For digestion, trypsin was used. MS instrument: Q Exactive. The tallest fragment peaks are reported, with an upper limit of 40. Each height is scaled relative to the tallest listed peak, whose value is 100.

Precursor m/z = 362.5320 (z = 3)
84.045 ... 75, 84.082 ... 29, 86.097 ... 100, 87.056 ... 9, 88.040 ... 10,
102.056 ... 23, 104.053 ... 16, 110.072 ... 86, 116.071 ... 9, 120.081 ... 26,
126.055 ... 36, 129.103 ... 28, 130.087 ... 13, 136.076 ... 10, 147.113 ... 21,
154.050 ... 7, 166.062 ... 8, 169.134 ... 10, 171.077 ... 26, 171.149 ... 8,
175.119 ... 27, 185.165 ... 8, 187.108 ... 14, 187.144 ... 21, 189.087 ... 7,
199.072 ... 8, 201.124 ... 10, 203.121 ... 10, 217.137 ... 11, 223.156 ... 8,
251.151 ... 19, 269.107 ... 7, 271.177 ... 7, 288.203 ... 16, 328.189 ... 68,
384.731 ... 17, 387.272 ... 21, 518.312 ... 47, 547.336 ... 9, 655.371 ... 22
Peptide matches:
  ESTLHMVLR [99%]
Formula: C46H80N14O14S
Precursor error: +3.9 ppm
Bond coverage: 6 of 8
Order taken from the database: E1-T3
Peak identities:
84.045 ... 75 = imm E-H2O, 84.082 ... 29 = n/a, 86.097 ... 100 = imm L/I, 87.056 ... 9 = n/a, 88.040 ... 10 = n/a,
102.056 ... 23 = a1, 104.053 ... 16 = imm M, 110.072 ... 86 = imm H, 116.071 ... 9 = n/a, 120.081 ... 26 = n/a,
126.055 ... 36 = n/a, 129.103 ... 28 = n/a, 130.087 ... 13 = n/a, 136.076 ... 10 = n/a, 147.113 ... 21 = n/a,
154.050 ... 7 = n/a, 166.062 ... 8 = n/a, 169.134 ... 10 = n/a, 171.077 ... 26 = n/a, 171.149 ... 8 = n/a,
175.119 ... 27 = y1, 185.165 ... 8 = n/a, 187.108 ... 14 = n/a, 187.144 ... 21 = n/a, 189.087 ... 7 = a2,
199.072 ... 8 = b2-H2O, 201.124 ... 10 = n/a, 203.121 ... 10 = n/a, 217.137 ... 11 = n/a, 223.156 ... 8 = LH-CO internal,
251.151 ... 19 = LH internal, 269.107 ... 7 = HM internal, 271.177 ... 7 = y2-NH3, 288.203 ... 16 = y2, 328.189 ... 68 = y5^2,
384.731 ... 17 = y6^2, 387.272 ... 21 = y3, 518.312 ... 47 = y4, 547.336 ... 9 = n/a, 655.371 ... 22 = y5